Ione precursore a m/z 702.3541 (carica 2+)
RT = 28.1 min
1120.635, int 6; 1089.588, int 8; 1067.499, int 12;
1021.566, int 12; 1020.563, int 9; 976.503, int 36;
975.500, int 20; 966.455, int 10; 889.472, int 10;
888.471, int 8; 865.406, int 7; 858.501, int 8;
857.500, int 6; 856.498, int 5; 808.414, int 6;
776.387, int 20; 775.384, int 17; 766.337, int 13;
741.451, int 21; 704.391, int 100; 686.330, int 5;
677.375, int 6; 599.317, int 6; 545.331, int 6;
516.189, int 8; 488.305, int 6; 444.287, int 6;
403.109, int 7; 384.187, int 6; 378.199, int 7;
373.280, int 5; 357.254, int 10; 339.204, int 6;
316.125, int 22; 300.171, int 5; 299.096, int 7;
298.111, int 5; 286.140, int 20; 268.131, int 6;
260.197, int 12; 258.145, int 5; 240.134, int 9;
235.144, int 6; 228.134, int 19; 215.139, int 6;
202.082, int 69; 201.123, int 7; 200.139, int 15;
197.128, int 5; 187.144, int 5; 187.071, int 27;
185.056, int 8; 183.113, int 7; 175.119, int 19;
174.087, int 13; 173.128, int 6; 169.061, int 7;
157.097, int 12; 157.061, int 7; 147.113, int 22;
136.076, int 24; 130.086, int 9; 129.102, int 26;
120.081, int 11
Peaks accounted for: 147.11 is y1; 260.20 is y2; 373.28 is y3; 488.31 is y4; 775.38 is y7; 888.47 is y8; 975.50 is y9; 202.08 is b2; 316.13 is b3; 129.10 is y1-H2O; 130.09 is y1-NH3; 185.06 is b2-NH3; 298.11 is b3-H2O; 299.10 is b3-NH3; 174.09 is a2; 240.13 is internal-SIG-H2O; 258.15 is internal-SIG; 286.14 is internal-IGD; 403.11 is internal-GDDD
Top candidate: NSNISIGDDDIIK 99%
Modifications: none; Calculated mass: 1402.6940 Da; Error: -0.2 ppm; Share of listed intensity explained: 35%; Cleavages seen: 9 of 12

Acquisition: Digestion protease: trypsin. Which instrument and fragmentation? Q Exactive HF and HCD.